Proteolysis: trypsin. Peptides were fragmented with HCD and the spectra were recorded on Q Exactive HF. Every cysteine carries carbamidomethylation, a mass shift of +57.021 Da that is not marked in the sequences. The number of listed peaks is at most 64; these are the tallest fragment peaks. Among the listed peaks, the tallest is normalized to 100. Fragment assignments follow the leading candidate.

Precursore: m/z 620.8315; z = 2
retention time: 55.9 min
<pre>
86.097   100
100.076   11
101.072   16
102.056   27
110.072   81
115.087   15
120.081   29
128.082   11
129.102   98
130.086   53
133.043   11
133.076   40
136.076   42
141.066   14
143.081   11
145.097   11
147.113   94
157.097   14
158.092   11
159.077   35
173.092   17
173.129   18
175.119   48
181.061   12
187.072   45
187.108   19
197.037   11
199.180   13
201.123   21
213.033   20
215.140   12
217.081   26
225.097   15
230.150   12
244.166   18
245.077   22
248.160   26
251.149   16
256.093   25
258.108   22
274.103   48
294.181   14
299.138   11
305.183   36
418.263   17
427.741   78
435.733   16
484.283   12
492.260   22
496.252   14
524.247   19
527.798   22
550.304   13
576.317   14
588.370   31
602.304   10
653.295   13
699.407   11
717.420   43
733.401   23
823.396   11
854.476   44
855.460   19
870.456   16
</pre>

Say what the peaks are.
86.097 [imm(L/I)] | 102.056 [imm(E)] | 110.072 [imm(H)] | 129.102 [y1-H2O] | 130.086 [y1-NH3] | 147.113 [y1] | 159.077 [a2] | 173.129 [SL-CO internal] | 187.072 [b2] | 201.123 [SL internal] | 217.081 [ES internal] | 230.150 [y2-H2O] | 248.160 [y2] | 251.149 [LH internal] | 256.093 [b3-H2O] | 274.103 [b3] | 305.183 [y3] | 418.263 [y4] | 427.741 [y8++] | 484.283 [y9++] | 496.252 [a5] | 524.247 [b5] | 527.798 [y10++] | 588.370 [y6] | 653.295 [b6] | 699.407 [y7-H2O] | 717.420 [y7] | 823.396 [b8] | 854.476 [y8]

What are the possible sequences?
GESLHEGLLGTK
Confidence: very strong, 99%